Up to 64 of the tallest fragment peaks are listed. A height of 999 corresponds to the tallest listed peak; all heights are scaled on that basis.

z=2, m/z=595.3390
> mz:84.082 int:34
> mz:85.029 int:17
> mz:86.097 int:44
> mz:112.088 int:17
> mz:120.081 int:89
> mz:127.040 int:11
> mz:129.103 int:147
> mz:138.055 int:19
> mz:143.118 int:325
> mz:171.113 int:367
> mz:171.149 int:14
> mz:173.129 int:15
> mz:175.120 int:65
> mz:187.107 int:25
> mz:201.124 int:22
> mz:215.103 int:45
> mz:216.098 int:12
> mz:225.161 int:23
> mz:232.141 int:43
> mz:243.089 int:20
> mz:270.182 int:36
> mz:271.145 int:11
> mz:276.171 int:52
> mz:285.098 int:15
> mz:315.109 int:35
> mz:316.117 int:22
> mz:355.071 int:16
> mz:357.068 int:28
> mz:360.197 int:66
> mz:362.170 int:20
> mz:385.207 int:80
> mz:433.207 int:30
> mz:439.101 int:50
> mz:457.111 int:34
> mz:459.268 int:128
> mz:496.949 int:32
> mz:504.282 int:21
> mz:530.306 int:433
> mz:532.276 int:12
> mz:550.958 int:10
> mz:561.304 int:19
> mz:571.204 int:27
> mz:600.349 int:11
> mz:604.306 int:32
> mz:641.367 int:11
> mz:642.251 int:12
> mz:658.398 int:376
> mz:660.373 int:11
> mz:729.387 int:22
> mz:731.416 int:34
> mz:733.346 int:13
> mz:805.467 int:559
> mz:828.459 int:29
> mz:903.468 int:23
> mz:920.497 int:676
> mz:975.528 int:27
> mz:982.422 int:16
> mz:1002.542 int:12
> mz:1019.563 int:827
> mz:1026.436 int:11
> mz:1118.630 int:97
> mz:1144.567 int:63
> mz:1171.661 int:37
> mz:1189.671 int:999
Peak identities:
m/z 175.120: y1 +R
m/z 232.141: y2 +G
m/z 360.197: y3 +Q
m/z 459.268: y4 +V
m/z 530.306: y5 +A
m/z 658.398: y6 +K
m/z 805.467: y7 +F
m/z 920.497: y8 +D
m/z 1019.563: y9 +V
m/z 1118.630: y10 +V
m/z 171.113: b2 +AV
m/z 270.182: b3 +V
m/z 385.207: b4 +D
m/z 532.276: b5 +F
m/z 660.373: b6 +K
m/z 731.416: b7 +A
m/z 641.367: y6-NH3
m/z 903.468: y8-NH3
m/z 1002.542: y9-NH3
m/z 143.118: a2
m/z 504.282: a5
m/z 1189.671: precursor
m/z 187.107: VD-CO internal
m/z 215.103: VD internal
m/z 276.171: FK internal
m/z 362.170: VDF internal
m/z 84.082: imm K-NH3
m/z 112.088: imm R-NH3
m/z 120.081: imm F
First choice: AVVDFKAVQGR (0.99)
PTMs: none
Elemental formula: C53H88N16O15
Intensity explained: 85%
Bond coverage: 10 of 10
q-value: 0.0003
Organism: Homo sapiens
Residues whose order the peaks leave open: none

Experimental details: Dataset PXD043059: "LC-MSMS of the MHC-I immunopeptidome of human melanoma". Sample from Homo sapiens. The sample: extract: MHC class I immunoprecipitated peptides. A protease was not used on the sample before the peptides were measured. The spectra were recorded on orbitrap.